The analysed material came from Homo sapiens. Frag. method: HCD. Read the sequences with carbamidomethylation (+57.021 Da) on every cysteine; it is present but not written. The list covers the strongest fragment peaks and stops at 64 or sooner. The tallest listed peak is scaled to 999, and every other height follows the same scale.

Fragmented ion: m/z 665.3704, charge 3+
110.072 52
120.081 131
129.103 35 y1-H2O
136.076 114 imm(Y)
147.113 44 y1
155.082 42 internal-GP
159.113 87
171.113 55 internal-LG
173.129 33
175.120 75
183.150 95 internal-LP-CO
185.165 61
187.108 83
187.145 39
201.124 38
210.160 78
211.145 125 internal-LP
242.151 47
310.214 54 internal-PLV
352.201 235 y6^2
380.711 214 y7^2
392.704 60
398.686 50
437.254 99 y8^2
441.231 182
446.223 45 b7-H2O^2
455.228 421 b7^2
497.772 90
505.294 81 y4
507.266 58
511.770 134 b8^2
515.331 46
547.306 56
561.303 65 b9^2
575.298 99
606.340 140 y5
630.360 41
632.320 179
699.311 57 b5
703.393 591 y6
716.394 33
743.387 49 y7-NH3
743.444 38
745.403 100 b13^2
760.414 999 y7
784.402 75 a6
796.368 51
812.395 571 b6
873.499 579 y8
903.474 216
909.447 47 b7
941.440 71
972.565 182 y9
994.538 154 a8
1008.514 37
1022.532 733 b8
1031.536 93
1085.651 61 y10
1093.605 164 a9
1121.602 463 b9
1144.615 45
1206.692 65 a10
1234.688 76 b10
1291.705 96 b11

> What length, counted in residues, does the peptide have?
Residue count: 17.

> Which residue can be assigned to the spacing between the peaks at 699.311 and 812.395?
The gap equals 113.084 and corresponds to leucine or isoleucine (L/I), which has a residue mass of 113.084.

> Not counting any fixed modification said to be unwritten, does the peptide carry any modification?
None to report.

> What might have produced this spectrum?
TYRDYLPLVLGPTAMRK 0.99

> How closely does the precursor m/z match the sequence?
theoretical_mz=665.3679; error=+3.7 ppm.

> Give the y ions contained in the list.
y1, y4, y5, y6, y7, y8, y9 and y10.

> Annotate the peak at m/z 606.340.
mz=606.340; ion=y5; description=the last 5 residues (TAMRK), charge 1+

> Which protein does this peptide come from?
Myeloperoxidase (MPO, P05164), residues 458 to 474.